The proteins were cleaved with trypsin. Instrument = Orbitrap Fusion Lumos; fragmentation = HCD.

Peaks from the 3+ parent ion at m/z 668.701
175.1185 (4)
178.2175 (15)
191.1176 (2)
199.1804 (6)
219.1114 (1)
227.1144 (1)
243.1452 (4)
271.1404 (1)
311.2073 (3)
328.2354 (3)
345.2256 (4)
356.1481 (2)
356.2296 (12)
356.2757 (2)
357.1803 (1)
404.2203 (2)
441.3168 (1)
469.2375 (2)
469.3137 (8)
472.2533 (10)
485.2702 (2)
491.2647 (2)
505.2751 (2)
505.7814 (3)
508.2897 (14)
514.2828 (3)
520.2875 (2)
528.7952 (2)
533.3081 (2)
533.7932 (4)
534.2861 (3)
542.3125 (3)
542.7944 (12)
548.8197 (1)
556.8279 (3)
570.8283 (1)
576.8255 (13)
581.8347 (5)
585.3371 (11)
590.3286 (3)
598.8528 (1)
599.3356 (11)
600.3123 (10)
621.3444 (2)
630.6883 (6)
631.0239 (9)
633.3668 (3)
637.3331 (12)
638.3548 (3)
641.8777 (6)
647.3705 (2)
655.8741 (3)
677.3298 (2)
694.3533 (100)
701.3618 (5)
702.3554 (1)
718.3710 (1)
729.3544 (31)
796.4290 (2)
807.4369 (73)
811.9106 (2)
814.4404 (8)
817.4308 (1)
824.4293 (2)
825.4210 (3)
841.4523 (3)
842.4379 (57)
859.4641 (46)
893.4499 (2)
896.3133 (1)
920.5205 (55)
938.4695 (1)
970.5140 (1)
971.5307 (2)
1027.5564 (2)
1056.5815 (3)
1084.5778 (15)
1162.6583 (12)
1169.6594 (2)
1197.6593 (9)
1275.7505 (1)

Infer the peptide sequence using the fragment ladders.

The 3+ precursor at m/z 668.701 corresponds to a neutral mass of 2003.081 Da.

The y ladder begins at 19.018 (water plus a proton) and is read from the C-terminus:
y1 175.1185: +156.1007 = R
y3 345.2256: +170.1071 = perhaps A + V, or G + L/I (order unknown)
y4 508.2897: +163.0641 = Y
y5 637.3331: +129.0434 = E
y6 694.3533: +57.0202 = G
y7 807.4369: +113.0836 = L/I
y8 920.5205: +113.0836 = L/I
y? 1162.6583: +242.1378 = perhaps E + L/I, or K + N (order unknown)
y? 1275.7505: +113.0922 = L/I
From the last y ion to the intact peptide (MH+): 728.34 = an unassigned stretch

Here is the b series, read from the N-terminus and starting from a proton (1.007):
b? 472.2533: +471.2460 = an unassigned stretch
b? 600.3123: +128.0590 = Q
b? 729.3544: +129.0421 = E
b? 842.4379: +113.0835 = L/I
b? 1084.5778: +242.1399 = perhaps E + L/I, or K + N (order unknown)
b? 1197.6593: +113.0815 = L/I

Together the steps give {471.2460}QEL{242.1399}LLGEY{170.1071}R, with each open stretch written as its mass. Each L may be isoleucine.

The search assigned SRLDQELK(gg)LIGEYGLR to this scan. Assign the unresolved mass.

471.2460 Da is SRLD, whose residues add up to 471.244.
242.1399 Da is K(gg), whose residues add up to 242.138.
170.1071 Da is GL, whose residues add up to 170.106.
Calculated mass 2003.080 Da; observed 2003.081 Da.

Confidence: 99%
Fragment ions:
mz,ion
175.1185,y1
227.1144,b2-NH3
328.2354,int. LK(gg)-CO
345.2256,y3
356.2296,int. LK(gg)
357.1803,int. LDQ
404.2203,y7²⁺
469.3137,int. LK(gg)L
472.2533,b4
485.2702,int. ELK(gg)
491.2647,y4-NH3
508.2897,y4
533.7932,b8-H2O²⁺
534.2861,b8-NH3²⁺
542.7944,b8²⁺
581.8347,y9²⁺
590.3286,b9-H2O²⁺
599.3356,b9²⁺
600.3123,b5
637.3331,y5
647.3705,b10-NH3²⁺
655.8741,b10²⁺
677.3298,y6-NH3
694.3533,y6
701.3618,a6
729.3544,b6
807.4369,y7
814.4404,a7
825.4210,b7-NH3
842.4379,b7
920.5205,y8
1056.5815,a8
1084.5778,b8
1162.6583,y9
1169.6594,a9
1197.6593,b9
1275.7505,y10